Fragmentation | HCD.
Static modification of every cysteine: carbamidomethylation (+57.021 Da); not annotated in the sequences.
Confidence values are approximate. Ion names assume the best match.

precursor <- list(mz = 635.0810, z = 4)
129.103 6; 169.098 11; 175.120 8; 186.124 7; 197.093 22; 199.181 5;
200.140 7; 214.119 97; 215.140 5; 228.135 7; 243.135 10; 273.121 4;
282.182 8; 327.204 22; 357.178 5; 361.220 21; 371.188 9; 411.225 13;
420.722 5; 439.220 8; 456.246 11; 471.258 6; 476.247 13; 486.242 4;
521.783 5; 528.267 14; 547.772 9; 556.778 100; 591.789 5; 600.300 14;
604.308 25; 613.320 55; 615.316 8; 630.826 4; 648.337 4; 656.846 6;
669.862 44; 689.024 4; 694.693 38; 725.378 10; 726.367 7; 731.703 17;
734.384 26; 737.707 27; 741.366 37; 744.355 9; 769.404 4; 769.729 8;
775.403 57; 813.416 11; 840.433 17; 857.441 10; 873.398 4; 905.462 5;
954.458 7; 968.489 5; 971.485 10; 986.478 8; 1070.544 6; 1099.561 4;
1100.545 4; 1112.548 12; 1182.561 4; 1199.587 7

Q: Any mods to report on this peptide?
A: No modification to report.

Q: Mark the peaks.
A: 175.120 = y1 | 186.124 = a2 | 197.093 = b2-17 | 200.140 = NL-28 internal | 214.119 = b2 | 215.140 = LE-28 internal | 228.135 = NL internal | 243.135 = LE internal | 273.121 = GSQ internal | 327.204 = b3 | 357.178 = NLE internal | 361.220 = y3 | 371.188 = y6(2+) | 420.722 = y7(2+) | 439.220 = b4-17 | 456.246 = b4 | 471.258 = KENV internal | 476.247 = y4 | 486.242 = b9(2+) | 528.267 = y9(2+) | 547.772 = y10-18(2+) | 556.778 = y10(2+) | 591.789 = b11-17(2+) | 600.300 = b6 | 604.308 = y5 | 613.320 = y11(2+) | 630.826 = precursor-17(4+) | 648.337 = b12-17(2+) | 656.846 = b12(2+) | 669.862 = y12(2+) | 694.693 = y19(3+) | 725.378 = y13-18(2+) | 726.367 = b20(3+) | 734.384 = y13(2+) | 737.707 = y20(3+) | 741.366 = y6 | 775.403 = y21(3+) | 813.416 = y22(3+) | 840.433 = y7 | 857.441 = b8 | 905.462 = y16(2+) | 954.458 = b9-17 | 968.489 = y8 | 971.485 = b9 | 1070.544 = b10 | 1112.548 = y10 | 1182.561 = b11-17 | 1199.587 = b11

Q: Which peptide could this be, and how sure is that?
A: VNLEGSKENVELLGSQVHQDSVR, high, 99%

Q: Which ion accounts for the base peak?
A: m/z 556.778 corresponds to y10(2+), i.e. the last 10 residues (GSQVHQDSVR), charge 2+.

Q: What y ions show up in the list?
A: y1, y3, y4, y5, y6, y7, y8, y9, y10, y11, y12, y13, y16, y19, y20, y21 and y22.

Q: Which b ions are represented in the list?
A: b2, b3, b4, b6, b8, b9, b10, b11, b12 and b20.